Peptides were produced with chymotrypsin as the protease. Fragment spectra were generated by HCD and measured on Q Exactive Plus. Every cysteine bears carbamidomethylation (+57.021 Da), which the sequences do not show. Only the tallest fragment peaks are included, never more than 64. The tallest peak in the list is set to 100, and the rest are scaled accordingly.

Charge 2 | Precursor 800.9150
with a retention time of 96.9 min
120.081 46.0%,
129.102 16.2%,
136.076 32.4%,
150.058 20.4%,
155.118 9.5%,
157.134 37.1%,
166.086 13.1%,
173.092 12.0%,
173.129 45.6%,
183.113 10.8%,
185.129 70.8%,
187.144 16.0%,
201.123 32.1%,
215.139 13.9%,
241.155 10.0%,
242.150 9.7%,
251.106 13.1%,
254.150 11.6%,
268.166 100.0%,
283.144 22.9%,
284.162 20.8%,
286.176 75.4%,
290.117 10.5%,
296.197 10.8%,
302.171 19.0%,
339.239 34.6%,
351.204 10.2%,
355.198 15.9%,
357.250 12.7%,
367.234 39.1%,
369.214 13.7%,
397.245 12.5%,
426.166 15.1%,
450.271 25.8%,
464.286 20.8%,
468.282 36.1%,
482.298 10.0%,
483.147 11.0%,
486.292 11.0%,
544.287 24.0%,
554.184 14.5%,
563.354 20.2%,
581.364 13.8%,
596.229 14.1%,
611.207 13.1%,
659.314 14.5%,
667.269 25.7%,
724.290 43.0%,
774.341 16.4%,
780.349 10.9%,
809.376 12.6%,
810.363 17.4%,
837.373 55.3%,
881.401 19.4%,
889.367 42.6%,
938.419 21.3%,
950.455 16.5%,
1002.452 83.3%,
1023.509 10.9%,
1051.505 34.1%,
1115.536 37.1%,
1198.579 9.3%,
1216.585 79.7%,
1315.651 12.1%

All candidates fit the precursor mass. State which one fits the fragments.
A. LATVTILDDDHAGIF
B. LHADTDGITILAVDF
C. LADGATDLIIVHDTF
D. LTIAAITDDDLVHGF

A, i.e. LATVTILDDDHAGIF.

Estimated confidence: confident
Labelled peaks:
166.086	y1
544.287	y5
659.314	y6
774.341	y7
889.367	y8
1002.452	y9
1115.536	y10
1216.585	y11
1315.651	y12
185.129	b2
286.176	b3
486.292	b5
1198.579	y11-H2O
268.166	b3-H2O
367.234	b4-H2O
468.282	b5-H2O
581.364	b6-H2O
157.134	a2
173.092	int AT
173.129	int TV-CO
183.113	int TV-H2O
187.144	int TI-CO
201.123	int TV
215.139	int TI
242.150	int AGI
284.162	int TVT-H2O
302.171	int TVT
483.147	int DDDH
120.081	immonium F